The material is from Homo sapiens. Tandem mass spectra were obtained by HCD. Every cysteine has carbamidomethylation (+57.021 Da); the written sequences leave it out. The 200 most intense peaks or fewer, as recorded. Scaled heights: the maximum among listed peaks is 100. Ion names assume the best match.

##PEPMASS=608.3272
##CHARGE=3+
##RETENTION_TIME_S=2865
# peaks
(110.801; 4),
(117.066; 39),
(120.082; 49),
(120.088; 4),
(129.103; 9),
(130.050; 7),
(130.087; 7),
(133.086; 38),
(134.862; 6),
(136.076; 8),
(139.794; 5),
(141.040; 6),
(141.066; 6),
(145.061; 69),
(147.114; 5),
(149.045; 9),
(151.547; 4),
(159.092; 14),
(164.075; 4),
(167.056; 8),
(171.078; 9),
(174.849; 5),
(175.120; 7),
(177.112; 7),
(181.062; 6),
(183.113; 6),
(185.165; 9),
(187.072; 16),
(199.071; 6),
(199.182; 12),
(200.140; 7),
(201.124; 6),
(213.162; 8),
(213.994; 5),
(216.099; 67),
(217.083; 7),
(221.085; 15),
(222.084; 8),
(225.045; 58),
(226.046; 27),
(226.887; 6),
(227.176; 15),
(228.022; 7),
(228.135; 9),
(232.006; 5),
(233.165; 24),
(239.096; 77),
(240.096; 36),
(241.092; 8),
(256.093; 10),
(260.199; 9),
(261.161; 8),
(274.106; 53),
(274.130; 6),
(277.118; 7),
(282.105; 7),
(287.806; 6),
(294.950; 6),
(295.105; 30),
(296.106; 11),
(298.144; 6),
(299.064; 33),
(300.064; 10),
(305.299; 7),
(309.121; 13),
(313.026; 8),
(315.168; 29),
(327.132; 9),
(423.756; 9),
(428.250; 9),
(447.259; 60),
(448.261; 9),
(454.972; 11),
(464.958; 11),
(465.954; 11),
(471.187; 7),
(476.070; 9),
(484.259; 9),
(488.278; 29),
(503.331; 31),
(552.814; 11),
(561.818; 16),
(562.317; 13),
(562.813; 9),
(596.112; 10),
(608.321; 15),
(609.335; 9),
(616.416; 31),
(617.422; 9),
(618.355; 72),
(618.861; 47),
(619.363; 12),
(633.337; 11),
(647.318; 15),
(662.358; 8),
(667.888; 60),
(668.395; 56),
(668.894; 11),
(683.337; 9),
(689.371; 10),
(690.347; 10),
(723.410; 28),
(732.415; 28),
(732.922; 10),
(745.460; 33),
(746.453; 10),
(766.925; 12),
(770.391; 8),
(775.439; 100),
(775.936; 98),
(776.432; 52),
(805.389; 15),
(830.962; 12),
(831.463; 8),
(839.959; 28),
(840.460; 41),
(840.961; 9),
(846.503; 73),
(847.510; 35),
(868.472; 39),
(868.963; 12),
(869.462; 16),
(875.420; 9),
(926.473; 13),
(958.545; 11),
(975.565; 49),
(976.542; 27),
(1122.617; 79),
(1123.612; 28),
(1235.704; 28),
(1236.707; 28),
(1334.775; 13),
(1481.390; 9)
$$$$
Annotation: [(117.07, "a2+"), (120.08, "F immonium"), (145.06, "b2+"), (183.11, "internal IS-H2O"), (185.17, "internal VL-CO"), (187.07, "internal GE"), (199.07, "internal ES-H2O"), (200.14, "y3-NH3++"), (201.12, "internal IS"), (213.16, "internal VL"), (216.10, "internal SQ"), (217.08, "internal ES"), (228.14, "internal QV"), (233.17, "internal LF-CO"), (256.09, "b3-H2O+"), (260.20, "y2+"), (261.16, "internal LF"), (274.11, "b3+"), (277.12, "internal FE"), (315.17, "internal SQV"), (423.76, "y7++"), (428.25, "internal SQVL"), (471.19, "b5-H2O+"), (488.28, "y8++"), (503.33, "y4+"), (552.81, "y9-H2O++"), (561.82, "y9++"), (562.32, "y9++ iso1"), (562.81, "y9++ iso2"), (608.32, "precursor+++"), (616.42, "y5+"), (617.42, "y5+ iso1"), (618.36, "y10++"), (618.86, "y10++ iso1"), (619.36, "y10++ iso2"), (667.89, "y11++"), (668.40, "y11++ iso1"), (668.89, "y11++ iso2"), (683.34, "b7-H2O+"), (723.41, "y12-NH3++"), (745.46, "y6+"), (766.93, "y13-NH3++"), (775.44, "y13++"), (775.94, "y13++ iso1"), (776.43, "y13++ iso2"), (830.96, "y14-H2O++"), (831.46, "y14-H2O++ iso1"), (839.96, "y14++"), (840.46, "y14++ iso1"), (840.96, "y14++ iso2"), (846.50, "y7+"), (847.51, "y7+ iso1"), (868.47, "y15++"), (975.57, "y8+"), (1122.62, "y9+"), (1123.61, "y9+ iso1"), (1235.70, "y10+"), (1236.71, "y10+ iso1"), (1334.78, "y11+")]
Best match: SGESQVLFETEISRKL
Confidence: high, 99%
Molecular formula: C79H131N21O28 | Share of listed intensity explained: 64% | Bonds covered: 12 of 15 | Protein: Heat shock 70 kDa protein 13 (HSPA13, P48723) | Protein positions: 354-369 | Taxon: Homo sapiens | Observed mass: 1821.960 Da | Order not shown by the fragments: S4-Q5, S13-R14, K15-L16